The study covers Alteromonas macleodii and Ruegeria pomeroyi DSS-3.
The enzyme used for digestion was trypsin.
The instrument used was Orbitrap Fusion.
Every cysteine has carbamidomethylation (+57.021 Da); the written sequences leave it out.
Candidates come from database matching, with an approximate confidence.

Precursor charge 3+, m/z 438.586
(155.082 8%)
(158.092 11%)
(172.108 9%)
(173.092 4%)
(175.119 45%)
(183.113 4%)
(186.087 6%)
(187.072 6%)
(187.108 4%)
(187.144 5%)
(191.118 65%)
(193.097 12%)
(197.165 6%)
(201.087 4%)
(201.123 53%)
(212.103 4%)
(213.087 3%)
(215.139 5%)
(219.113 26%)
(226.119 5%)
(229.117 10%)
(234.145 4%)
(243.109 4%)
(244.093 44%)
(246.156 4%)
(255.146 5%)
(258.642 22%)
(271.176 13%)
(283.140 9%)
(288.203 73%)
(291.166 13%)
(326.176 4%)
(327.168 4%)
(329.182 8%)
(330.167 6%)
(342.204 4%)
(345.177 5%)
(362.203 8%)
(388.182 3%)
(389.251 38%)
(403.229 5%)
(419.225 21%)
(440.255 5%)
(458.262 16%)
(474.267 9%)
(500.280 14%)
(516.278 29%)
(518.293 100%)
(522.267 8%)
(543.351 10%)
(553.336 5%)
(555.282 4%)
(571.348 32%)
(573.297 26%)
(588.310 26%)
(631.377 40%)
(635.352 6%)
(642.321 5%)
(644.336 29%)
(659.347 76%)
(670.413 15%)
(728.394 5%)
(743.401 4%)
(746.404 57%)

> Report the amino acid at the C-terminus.
That is lysine (K).

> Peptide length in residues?
Length: 14 residues.

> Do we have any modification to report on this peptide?
None to report.

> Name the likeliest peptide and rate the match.
KTDLLVAGPGAGSK (firm)

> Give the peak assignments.
234.145 is y2, 291.166 is y3, 362.203 is y4, 419.225 is y5, 516.278 is y6, 258.642 is y6++, 573.297 is y7, 644.336 is y8, 743.401 is y9, 345.177 is b3, 173.092 is b3++, 458.262 is b4, 571.348 is b5, 670.413 is b6, 327.168 is b3-H2O, 440.255 is b4-H2O, 553.336 is b5-H2O, 543.351 is a5, 186.087 is internal GAG, 212.103 is internal GPG, 226.119 is internal AGP, 283.140 is internal AGPG, 330.167 is internal TDL, 342.204 is internal DLL
Likely co-fragmented peptide: GADIETLR (2+, m/z 437.74): 175.119 is y1, 244.093 is b3, 288.203 is y2, 389.251 is y3, 518.293 is y4, 631.377 is y5, 746.404 is y6